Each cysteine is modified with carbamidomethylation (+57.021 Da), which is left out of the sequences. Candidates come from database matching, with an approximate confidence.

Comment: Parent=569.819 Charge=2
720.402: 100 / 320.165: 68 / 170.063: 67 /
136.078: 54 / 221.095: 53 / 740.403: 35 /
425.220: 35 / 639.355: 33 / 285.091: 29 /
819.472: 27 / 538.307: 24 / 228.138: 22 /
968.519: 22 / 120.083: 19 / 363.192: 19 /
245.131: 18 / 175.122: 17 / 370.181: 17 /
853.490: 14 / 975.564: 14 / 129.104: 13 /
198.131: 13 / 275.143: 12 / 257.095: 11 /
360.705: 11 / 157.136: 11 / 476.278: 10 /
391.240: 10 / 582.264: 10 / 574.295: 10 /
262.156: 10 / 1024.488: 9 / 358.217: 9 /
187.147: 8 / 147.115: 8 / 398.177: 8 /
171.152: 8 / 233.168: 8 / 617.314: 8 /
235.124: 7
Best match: YGVVPFITDK (99%)
PTMs: none; Chemical formula: C55H83N11O15; Intensity explained: 49%; Backbone bonds with an ion: 7 of 9; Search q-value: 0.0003; Protein match: Anaerobic ribonucleoside-triphosphate reductase (nrdD, A0A291BWD3); Location: 472-481; Measured neutral mass: 1137.623 Da; Order not fixed by the main ion series: P5-F6, T8-D9
Explained peaks: 120.08 imm(F), 129.10 y1-18, 136.08 imm(Y), 147.12 y1, 221.10 b2, 245.13 internal-PF, 320.17 b3, 358.22 internal-PFI, 360.71 y6^2, 363.19 y3, 476.28 y4, 574.30 internal-PFITD, 720.40 y6, 819.47 y7, 975.56 y9

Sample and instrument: Recorded for this sample: material: bacterial cells; medium: meat simulation medium; time: exponential growth phase. Peptides were generated by digestion with trypsin. MS instrument: Q Exactive HF-X | fragmentation: HCD.